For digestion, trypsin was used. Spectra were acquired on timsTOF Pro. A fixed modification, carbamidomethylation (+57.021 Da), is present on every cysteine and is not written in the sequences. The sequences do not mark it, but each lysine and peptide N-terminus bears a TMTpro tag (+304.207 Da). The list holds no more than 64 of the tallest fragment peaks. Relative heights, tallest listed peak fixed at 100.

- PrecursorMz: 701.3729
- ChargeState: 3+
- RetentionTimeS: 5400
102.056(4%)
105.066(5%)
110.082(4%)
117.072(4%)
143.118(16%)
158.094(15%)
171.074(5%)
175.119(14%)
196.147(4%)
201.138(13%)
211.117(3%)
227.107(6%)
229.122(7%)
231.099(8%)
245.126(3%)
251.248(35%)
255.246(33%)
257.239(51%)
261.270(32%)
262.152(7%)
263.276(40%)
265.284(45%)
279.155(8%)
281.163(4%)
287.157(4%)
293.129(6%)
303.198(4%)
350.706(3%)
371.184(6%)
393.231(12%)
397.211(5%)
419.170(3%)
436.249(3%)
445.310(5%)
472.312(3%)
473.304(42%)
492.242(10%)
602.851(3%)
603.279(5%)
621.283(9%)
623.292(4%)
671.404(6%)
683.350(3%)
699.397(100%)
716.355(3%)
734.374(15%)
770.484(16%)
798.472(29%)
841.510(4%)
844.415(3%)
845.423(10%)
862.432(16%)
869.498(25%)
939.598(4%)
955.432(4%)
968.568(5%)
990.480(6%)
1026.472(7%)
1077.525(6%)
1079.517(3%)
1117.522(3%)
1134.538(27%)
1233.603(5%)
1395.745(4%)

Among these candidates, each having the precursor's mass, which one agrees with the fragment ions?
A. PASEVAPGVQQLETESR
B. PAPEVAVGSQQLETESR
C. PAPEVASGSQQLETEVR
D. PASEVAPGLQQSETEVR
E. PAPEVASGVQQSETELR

Answer: B (PAPEVAVGSQQLETESR). Per candidate, the matched b and y ions number 8 for A, 15 for B, 6 for C, 2 for D and 9 for E.

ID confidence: 99%
What each peak is: imm E (102.056), y1-NH3+ (158.094), y1+ (175.119), int(ET) (231.099), y2-NH3+ (245.126), y2+ (262.152), int(APEV) (397.211), a2+ (445.310), b2+ (473.304), y4+ (492.242), y5-H2O+ (603.279), y5+ (621.283), a4+ (671.404), b4+ (699.397), y6-H2O+ (716.355), y6+ (734.374), b5+ (798.472), a6+ (841.510), y7-H2O+ (844.415), y7+ (862.432), b6+ (869.498), b7+ (968.568), y8+ (990.480), y9+ (1077.525), y10-NH3+ (1117.522), y10+ (1134.538), y11+ (1233.603)